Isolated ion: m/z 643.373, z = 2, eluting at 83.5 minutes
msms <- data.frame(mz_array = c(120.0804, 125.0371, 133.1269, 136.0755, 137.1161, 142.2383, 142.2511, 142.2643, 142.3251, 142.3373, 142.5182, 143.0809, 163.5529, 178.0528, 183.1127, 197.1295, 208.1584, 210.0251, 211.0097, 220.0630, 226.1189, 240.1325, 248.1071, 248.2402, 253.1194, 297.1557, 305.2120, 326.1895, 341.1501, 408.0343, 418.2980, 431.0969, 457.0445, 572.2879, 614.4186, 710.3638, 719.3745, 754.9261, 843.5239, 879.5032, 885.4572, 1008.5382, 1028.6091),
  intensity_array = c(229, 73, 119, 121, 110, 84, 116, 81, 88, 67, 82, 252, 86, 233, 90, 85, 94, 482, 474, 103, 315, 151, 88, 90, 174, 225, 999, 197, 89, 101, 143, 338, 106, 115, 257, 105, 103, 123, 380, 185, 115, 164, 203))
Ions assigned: 208.1584 is y_2 +GK[+4.0251], 305.2120 is y_3 +P, 418.2980 is y_4 +L, 614.4186 is y_6 +PV, 843.5239 is y_9 +GTA, 1028.6091 is y_11 +GQ, 133.1269 is y_1-H2O, 240.1325 is b_3-H2O, 297.1557 is b_4-H2O
Assignment: GSLGQGTAPVLPGK[+4.0251], probable
Modifications: a SILAC label on K14
Chemical formula: C56H92[2H]4N16O18
Calculated mass: 1284.7340 Da
Share of listed intensity explained: 33%
Cleavages seen: 6 of 13
Protein: Treacle protein (TCOF1, Q13428)
Taxon: Homo sapiens
Residues the ladder does not order: G1-L3, G4-Q5, G6-A8, P9-V10, G13-K14

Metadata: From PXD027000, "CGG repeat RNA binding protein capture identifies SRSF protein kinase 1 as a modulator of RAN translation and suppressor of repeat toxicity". The sample was prepared from Homo sapiens. Recorded for this sample: strain: HEK293T; material: cells; extract: FLAG pull-down of PP7-tagged RNA. Digestion protease: trypsin. Run on Orbitrap Fusion, fragmented with HCD.